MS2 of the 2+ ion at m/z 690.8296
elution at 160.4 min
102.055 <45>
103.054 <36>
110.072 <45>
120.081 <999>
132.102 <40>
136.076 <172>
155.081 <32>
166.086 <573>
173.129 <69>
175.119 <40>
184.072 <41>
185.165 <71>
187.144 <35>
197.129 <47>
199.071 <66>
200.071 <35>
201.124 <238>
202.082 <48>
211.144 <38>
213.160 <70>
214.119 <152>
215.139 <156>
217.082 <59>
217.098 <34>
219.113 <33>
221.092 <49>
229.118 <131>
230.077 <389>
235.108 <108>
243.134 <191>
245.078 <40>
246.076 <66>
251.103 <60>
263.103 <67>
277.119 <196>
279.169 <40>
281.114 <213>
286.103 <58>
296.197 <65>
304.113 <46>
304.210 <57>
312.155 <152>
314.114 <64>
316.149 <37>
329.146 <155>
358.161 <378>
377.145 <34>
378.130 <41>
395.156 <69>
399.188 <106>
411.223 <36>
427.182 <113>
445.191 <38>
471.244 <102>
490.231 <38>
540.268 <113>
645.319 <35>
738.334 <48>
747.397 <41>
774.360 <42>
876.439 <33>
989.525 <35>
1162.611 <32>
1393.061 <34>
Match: LEDLSESIVNDF - 0.99
Elemental formula: C60H93N13O24 | Precursor error: -0.7 ppm | Explained intensity: 70% | Specificity: one end was not made by the enzyme | Residues the ladder does not order: L1-E2, S5-S7, I8-V9
Annotated peaks:
102.055,immonium E
120.081,immonium F
166.086,y1
173.129,internal LS-CO
185.165,internal IV-CO
199.071,internal SE-H2O
201.124,internal LS
202.082,internal ND-CO
213.160,internal IV
214.119,internal VN
215.139,a2
217.082,internal SE
229.118,internal DL
230.077,internal ND
243.134,b2
245.078,internal ED
263.103,y2-H2O
281.114,y2
286.103,internal SES-H2O
304.113,internal SES
316.149,internal DLS
329.146,internal VND
358.161,b3
377.145,y3-H2O
378.130,y3-NH3
395.156,y3
445.191,internal EDLS
471.244,b4
540.268,b5-H2O
774.360,b7

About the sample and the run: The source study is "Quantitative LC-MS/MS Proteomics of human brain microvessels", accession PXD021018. The origin of the sample is Homo sapiens. The sample was digested using trypsin. Peptides were fragmented with HCD and the spectra were recorded on Q Exactive HF.